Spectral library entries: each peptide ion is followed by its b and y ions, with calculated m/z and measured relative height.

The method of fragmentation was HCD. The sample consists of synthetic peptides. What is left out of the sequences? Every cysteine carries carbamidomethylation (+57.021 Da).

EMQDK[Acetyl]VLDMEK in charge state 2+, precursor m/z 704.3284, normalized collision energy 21
147.11,23 = y1;
261.09,11 = b2;
276.16,21 = y2;
389.15,9 = b3;
407.20,26 = y3;
510.26,2 = y8^2;
522.22,78 = y4;
574.29,68 = y9^2;
635.31,100 = y5;
639.81,13 = y10^2;
674.28,8 = b5;
734.38,71 = y6;
773.35,13 = b6;
886.43,11 = b7;
904.48,26 = y7;
1001.46,9 = b8;
1019.51,55 = y8;
1132.50,4 = b9;
1147.57,27 = y9;
1261.54,6 = b10

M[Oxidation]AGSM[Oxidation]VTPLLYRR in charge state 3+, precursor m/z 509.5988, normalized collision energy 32
175.12,14 = y1;
219.08,26 = b2;
247.65,1 = y3^2;
276.10,4 = b3;
363.13,1 = b4;
409.26,27 = y6^2;
459.78,36 = y7^2;
494.28,4 = y3;
509.31,54 = y8^2;
582.83,24 = y9^2;
607.37,4 = y4;
626.35,31 = y10^2;
654.86,100 = y11^2;
690.38,36 = y12^2;
817.50,11 = y6;
918.55,2 = y7;
1017.62,1 = y8

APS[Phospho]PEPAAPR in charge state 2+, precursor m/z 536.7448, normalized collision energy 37
169.10,10 = b2;
175.12,6 = y1;
256.15,22 = y5^2;
272.17,9 = y2;
336.10,8 = b3;
343.21,4 = y3;
369.20,3 = y7^2;
414.25,6 = y4;
501.23,4 = y9^2;
511.30,100 = y5;
562.19,3 = b5;
640.34,10 = y6;
737.39,42 = y7

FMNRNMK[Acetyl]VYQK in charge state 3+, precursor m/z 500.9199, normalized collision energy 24
147.11,7 = y1;
269.16,1 = y4^2;
275.17,3 = y2;
279.12,4 = b2;
419.73,2 = y6^2;
438.23,11 = y3;
482.73,6 = b7^2;
532.26,3 = b8^2;
537.30,15 = y4;
554.80,4 = y8^2;
611.82,100 = y9^2;
663.30,4 = b5;
677.34,51 = y10^2;
707.41,7 = y5;
794.34,5 = b6;
964.45,2 = b7;
1063.52,1 = b8

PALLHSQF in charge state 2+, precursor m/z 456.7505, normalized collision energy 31
166.09,73 = y1;
169.10,100 = b2;
266.67,44 = b5^2;
282.18,68 = b3;
310.18,33 = b6^2;
518.24,62 = y4;
532.32,23 = b5;
619.36,16 = b6;
631.32,18 = y5;
744.40,43 = y6;
815.44,66 = y7

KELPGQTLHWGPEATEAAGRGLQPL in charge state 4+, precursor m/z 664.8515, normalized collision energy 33
132.10,3 = y1;
229.15,100 = y2;
258.14,3 = b2;
371.23,18 = b3;
502.78,7 = b9^2;
595.82,4 = b10^2;
624.33,8 = b11^2;
653.36,2 = b6;
729.70,2 = b21^3;
730.37,2 = y21^3;
737.38,11 = b13^2;
740.44,9 = y7;
767.40,7 = b22^3;
772.90,9 = b14^2;
810.08,20 = b23^3;
811.48,7 = y8;
823.42,4 = b15^2;
867.49,3 = b8;
882.52,5 = y9;
887.94,5 = b16^2;
923.46,2 = b17^2;
951.99,1 = y18^2;
1004.55,5 = b9;
1011.56,2 = y10;
1150.59,3 = b22^2

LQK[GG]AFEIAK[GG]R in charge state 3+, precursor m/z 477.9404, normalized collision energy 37
175.12,30 = y1;
242.15,15 = b2;
242.65,1 = b3^2;
417.26,24 = y2;
484.29,9 = b3;
488.29,100 = y3;
555.32,6 = b4;
601.38,67 = y4;
702.39,4 = b5;
730.42,32 = y5;
831.44,4 = b6;
877.49,18 = y6;
948.53,13 = y7

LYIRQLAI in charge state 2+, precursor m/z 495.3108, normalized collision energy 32
132.10,65 = y1;
203.14,23 = y2;
277.15,17 = b2;
546.34,16 = b4;
600.38,26 = y5;
674.40,49 = b5;
713.47,100 = y6;
787.48,42 = b6;
858.52,44 = b7;
876.53,49 = y7

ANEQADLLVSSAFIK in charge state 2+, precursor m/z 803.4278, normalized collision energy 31
147.11,27 = y1;
186.09,54 = b2;
260.20,24 = y2;
315.13,50 = b3;
407.27,40 = y3;
443.19,11 = b4;
478.30,19 = y4;
514.23,9 = b5;
565.33,25 = y5;
652.37,91 = y6;
742.34,8 = b7;
751.43,100 = y7;
864.52,93 = y8;
977.60,50 = y9;
1092.63,87 = y10;
1163.67,98 = y11;
1291.73,21 = y12

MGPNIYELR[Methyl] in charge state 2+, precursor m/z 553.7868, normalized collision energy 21
189.07,3 = b2;
189.13,3 = y1;
286.12,2 = b3;
302.22,6 = y2;
400.16,3 = b4;
431.26,5 = y3;
459.76,100 = y7^2;
488.27,28 = y8^2;
513.25,15 = b5;
594.32,50 = y4;
676.31,2 = b6;
707.41,7 = y5;
805.35,2 = b7;
821.45,4 = y6;
918.50,5 = y7;
975.53,10 = y8